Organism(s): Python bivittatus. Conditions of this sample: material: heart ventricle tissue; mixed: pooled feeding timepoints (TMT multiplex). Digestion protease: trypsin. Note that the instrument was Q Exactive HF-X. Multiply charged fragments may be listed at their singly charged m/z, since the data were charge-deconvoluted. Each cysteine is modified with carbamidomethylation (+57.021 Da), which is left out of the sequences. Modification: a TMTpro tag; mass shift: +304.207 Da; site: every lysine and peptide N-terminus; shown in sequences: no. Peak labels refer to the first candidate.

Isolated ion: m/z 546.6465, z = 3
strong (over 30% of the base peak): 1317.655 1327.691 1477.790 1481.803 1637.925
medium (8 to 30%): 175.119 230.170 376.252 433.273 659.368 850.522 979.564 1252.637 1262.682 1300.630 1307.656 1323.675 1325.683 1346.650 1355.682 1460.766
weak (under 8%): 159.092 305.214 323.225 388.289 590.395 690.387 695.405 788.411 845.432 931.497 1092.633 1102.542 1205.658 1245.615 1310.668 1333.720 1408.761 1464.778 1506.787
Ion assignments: {"175.119": "y1 +R", "850.522": "y4 +GWK", "979.564": "y5 +E", "1205.658": "y7 +PE", "1262.682": "y8 +G", "376.252": "b1 +A", "433.273": "b2 +G", "659.368": "b4 +PE", "788.411": "b5 +E", "845.432": "b6 +G", "590.395": "y2-NH3", "1637.925": "parent", "159.092": "W immonium", "305.214": "whole tag"}
Best hit: AGPEEGWKR (firm)
Modified residues: only the fixed ones
Intensity explained: 30%
Cleavages seen: 6 of 8
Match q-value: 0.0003
Protein match: Titin (TTN, A0A9F5I8Y1)
Taxon: Python bivittatus
Residues the ladder does not order: P3-E4, W7-K8